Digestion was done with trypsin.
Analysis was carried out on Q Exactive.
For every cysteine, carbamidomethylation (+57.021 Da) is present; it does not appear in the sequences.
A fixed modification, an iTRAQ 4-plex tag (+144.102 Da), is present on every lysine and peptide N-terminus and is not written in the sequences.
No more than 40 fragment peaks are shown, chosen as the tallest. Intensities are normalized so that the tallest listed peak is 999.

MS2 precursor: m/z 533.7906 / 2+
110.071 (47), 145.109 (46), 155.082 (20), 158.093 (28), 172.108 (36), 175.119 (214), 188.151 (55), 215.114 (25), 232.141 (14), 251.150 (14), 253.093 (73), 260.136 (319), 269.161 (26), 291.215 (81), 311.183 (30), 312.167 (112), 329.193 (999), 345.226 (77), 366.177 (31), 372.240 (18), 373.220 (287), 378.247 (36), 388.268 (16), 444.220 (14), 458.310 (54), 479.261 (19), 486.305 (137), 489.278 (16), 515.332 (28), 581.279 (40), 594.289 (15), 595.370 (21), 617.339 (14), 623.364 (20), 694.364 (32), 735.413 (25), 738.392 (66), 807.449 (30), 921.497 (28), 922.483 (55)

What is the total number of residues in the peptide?
It has 8 residues.

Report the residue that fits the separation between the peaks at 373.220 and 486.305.
With a residue mass of 113.084, leucine or isoleucine (L/I) matches the gap of 113.085.

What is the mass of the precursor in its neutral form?
That works out to 1065.567 Da: (m/z − 1.00728) × 2.

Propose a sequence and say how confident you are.
DIIHDPGR (confidence 0.99)

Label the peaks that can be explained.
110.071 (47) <imm(H)>, 145.109 (46) <whole tag>, 155.082 (20) <int(PG)>, 158.093 (28) <y1-NH3>, 172.108 (36) <?>, 175.119 (214) <y1>, 188.151 (55) <?>, 215.114 (25) <y2-NH3>, 232.141 (14) <y2>, 251.150 (14) <int(IH)>, 253.093 (73) <int(HD)>, 260.136 (319) <b1>, 269.161 (26) <?>, 291.215 (81) <?>, 311.183 (30) <y3-H2O>, 312.167 (112) <y3-NH3>, 329.193 (999) <y3>, 345.226 (77) <a2>, 366.177 (31) <int(IHD)>, 372.240 (18) <?>, 373.220 (287) <b2>, 378.247 (36) <?>, 388.268 (16) <?>, 444.220 (14) <y4>, 458.310 (54) <a3>, 479.261 (19) <int(IIHD)>, 486.305 (137) <b3>, 489.278 (16) <?>, 515.332 (28) <?>, 581.279 (40) <y5>, 594.289 (15) <?>, 595.370 (21) <a4>, 617.339 (14) <?>, 623.364 (20) <b4>, 694.364 (32) <y6>, 735.413 (25) <?>, 738.392 (66) <b5>, 807.449 (30) <y7>, 921.497 (28) <?>, 922.483 (55) <?>

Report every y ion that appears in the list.
y1, y2, y3, y4, y5, y6 and y7.